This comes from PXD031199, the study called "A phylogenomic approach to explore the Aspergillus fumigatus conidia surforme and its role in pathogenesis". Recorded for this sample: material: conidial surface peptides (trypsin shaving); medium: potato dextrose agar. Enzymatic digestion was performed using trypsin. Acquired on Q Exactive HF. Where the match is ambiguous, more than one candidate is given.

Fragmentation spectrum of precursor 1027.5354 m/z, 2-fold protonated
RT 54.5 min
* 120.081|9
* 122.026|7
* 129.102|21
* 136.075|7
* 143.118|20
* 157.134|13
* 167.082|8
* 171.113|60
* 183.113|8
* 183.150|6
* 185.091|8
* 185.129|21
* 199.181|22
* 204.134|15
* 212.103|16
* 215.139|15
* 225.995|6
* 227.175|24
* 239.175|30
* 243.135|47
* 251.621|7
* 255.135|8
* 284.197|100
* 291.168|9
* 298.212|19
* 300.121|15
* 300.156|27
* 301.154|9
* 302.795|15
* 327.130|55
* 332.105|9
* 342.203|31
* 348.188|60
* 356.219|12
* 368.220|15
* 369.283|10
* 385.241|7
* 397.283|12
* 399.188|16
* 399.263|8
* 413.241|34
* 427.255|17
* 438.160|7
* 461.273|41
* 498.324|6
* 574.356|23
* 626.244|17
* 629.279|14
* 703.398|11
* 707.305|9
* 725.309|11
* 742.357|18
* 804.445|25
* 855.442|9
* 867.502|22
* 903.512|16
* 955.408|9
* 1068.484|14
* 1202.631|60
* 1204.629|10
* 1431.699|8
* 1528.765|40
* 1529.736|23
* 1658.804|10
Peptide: VALLEPNDPSDVTEIIGSGK (weak); else VAILEPNDPSDVTEIIGSGK (weak)
Measured neutral mass: 2053.056 Da
Ion assignments (best match):
* 120.081|9 "?"
* 122.026|7 "?"
* 129.102|21 "y1-H2O+"
* 136.075|7 "?"
* 143.118|20 "a2+"
* 157.134|13 "?"
* 167.082|8 "?"
* 171.113|60 "b2+"
* 183.113|8 "?"
* 183.150|6 "?"
* 185.091|8 "?"
* 185.129|21 "?"
* 199.181|22 "?"
* 204.134|15 "y2+"
* 212.103|16 "?"
* 215.139|15 "?"
* 225.995|6 "?"
* 227.175|24 "?"
* 239.175|30 "?"
* 243.135|47 "?"
* 251.621|7 "?"
* 255.135|8 "?"
* 284.197|100 "b3+"
* 291.168|9 "y3+"
* 298.212|19 "int(ALL)"
* 300.121|15 "int(DPS)"
* 300.156|27 "?"
* 301.154|9 "?"
* 302.795|15 "?"
* 327.130|55 "int(PND)"
* 332.105|9 "?"
* 342.203|31 "?"
* 348.188|60 "y4+"
* 356.219|12 "int(LLE)"
* 368.220|15 "?"
* 369.283|10 "a4+"
* 385.241|7 "?"
* 397.283|12 "b4+"
* 399.188|16 "int(PSDV)"
* 399.263|8 "?"
* 413.241|34 "int(EIIG)"
* 427.255|17 "int(ALLE)"
* 438.160|7 "?"
* 461.273|41 "y5+"
* 498.324|6 "?"
* 574.356|23 "y6+"
* 626.244|17 "int(PNDPSD)"
* 629.279|14 "int(PSDVTE)"
* 703.398|11 "y7+"
* 707.305|9 "?"
* 725.309|11 "?"
* 742.357|18 "?"
* 804.445|25 "y8+"
* 855.442|9 "?"
* 867.502|22 "?"
* 903.512|16 "y9+"
* 955.408|9 "?"
* 1068.484|14 "?"
* 1202.631|60 "y12+"
* 1204.629|10 "?"
* 1431.699|8 "y14+"
* 1528.765|40 "y15+"
* 1529.736|23 "?"
* 1658.804|10 "?"